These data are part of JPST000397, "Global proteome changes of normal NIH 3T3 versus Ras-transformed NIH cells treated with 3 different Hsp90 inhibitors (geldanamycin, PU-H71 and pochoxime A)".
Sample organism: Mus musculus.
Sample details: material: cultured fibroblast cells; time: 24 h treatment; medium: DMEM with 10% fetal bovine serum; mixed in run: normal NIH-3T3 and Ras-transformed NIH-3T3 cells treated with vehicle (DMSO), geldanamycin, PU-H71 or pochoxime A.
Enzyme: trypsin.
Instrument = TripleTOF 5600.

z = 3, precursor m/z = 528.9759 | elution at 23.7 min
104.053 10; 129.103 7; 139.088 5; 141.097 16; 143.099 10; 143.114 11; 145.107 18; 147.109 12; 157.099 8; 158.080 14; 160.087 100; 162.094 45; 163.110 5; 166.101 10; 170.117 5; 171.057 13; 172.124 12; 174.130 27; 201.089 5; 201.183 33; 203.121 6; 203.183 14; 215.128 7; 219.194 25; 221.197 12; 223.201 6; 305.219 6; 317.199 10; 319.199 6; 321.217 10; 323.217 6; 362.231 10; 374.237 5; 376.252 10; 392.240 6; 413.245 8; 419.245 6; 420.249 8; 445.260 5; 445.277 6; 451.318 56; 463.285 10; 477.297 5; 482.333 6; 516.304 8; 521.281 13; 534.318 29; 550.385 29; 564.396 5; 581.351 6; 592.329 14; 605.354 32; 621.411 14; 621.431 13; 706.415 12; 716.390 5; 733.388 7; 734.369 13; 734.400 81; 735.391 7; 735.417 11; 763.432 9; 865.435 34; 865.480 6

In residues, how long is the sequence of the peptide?
A total of 10 residues.

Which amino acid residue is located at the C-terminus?
Lysine, written K.

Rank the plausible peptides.
(itraq8)-GTAAEMVAVK(itraq8)
Chance of being right: 99%

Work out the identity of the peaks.
- 104.053: imm(M)
- 362.231: b1
- 445.277: b2-H2O
- 451.318: y1
- 463.285: b2
- 516.304: b3-H2O
- 534.318: b3
- 550.385: y2
- 605.354: b4
- 621.431: y3
- 716.390: b5-H2O
- 734.400: b5
- 865.435: b6

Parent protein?
Sec1 family domain-containing protein 1 (Scfd1, Q8BRF7), residues 212 to 221.

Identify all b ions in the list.
b1, b2, b3, b4, b5 and b6.